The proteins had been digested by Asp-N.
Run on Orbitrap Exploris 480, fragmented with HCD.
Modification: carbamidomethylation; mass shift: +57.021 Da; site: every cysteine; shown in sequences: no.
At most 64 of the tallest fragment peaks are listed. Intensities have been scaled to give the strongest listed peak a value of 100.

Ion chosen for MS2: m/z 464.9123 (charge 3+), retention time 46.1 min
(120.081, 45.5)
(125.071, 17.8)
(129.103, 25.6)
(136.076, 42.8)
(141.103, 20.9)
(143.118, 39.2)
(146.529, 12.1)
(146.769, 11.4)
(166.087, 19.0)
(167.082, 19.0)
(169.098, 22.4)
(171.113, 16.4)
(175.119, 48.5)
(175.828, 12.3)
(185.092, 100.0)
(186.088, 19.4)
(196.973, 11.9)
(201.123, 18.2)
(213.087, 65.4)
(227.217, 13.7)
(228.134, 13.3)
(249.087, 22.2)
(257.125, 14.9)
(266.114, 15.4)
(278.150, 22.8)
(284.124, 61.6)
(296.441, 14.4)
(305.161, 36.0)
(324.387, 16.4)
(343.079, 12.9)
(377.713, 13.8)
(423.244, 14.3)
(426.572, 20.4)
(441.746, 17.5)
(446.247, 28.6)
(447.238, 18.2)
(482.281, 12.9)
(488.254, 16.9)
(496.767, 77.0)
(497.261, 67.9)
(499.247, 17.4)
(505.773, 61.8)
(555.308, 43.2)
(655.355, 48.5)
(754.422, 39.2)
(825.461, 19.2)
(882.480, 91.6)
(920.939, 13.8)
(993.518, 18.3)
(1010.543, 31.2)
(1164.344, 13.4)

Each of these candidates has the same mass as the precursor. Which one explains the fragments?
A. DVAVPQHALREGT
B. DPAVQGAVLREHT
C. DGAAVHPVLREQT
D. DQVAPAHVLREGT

Candidate B, DPAVQGAVLREHT. Match counts for b and y ions: 0 for A, 12 for B, 0 for C and 2 for D.

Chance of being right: 99%
Interpreted peaks:
ion	m/z
y2	257.125
y5	655.355
y6	754.422
y6++	377.713
y7	825.461
y8	882.480
y8++	441.746
y9	1010.543
y9++	505.773
y10++	555.308
y12+++	426.572
b2	213.087
b3	284.124
y9-NH3	993.518
y9-H2O++	496.767
y9-NH3++	497.261
b3-H2O	266.114
a2	185.092
int. PA-CO	141.103
int. AV-CO	143.118
int. PA	169.098
int. AV	171.113
int. QG	186.088
int. VQ	228.134